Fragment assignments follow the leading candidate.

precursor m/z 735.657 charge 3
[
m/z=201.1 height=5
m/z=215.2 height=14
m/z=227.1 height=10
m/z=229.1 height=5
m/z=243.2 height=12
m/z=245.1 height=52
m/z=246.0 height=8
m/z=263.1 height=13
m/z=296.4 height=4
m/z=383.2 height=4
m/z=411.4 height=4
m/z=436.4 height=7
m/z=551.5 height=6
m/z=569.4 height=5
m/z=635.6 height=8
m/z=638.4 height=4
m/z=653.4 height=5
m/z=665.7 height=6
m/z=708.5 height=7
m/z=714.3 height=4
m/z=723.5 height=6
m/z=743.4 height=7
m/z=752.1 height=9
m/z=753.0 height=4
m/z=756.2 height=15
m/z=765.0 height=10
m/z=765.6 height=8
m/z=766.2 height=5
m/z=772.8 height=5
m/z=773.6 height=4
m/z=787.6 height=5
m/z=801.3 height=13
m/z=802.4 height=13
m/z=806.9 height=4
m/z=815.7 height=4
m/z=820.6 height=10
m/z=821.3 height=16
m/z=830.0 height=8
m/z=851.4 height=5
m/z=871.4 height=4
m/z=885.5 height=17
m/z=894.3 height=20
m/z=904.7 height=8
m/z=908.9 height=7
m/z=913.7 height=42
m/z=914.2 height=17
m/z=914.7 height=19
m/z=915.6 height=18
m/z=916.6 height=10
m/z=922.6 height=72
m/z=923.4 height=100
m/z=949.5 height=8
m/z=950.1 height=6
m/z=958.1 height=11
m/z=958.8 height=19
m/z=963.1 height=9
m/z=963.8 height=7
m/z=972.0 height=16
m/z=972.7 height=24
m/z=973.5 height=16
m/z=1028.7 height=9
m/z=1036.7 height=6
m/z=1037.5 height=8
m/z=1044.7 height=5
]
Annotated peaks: 215.2 = a2 or b4 2+, 243.2 = b2, 245.1 = y2-H2O, 263.1 = y2, 653.4 = b6, 765.0 = b14 2+, 820.6 = b15-H2O 2+, 894.3 = b16 2+, 913.7 = b17-H2O 2+, 922.6 = b17 2+, 923.4 = y17-H2O 2+, 963.1 = b18-H2O 2+, 972.0 = b18 2+, 1036.7 = b19 2+
Proposed peptide: ELVSSHFDSGRPTDEEGVED
Posterior probability: 80%

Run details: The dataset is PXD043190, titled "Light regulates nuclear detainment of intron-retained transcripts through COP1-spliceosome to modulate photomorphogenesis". The biological source of the sample is Arabidopsis thaliana. Recorded for this sample: genotype: DCS4 overexpression (Flag tag); treatment: immunoprecipitation bait DCS4 (Flag tag). The digesting enzyme was trypsin. Fragmentation: HCD; instrument: Orbitrap Fusion. Low-resolution MS/MS; allow 0.5 m/z on fragment masses.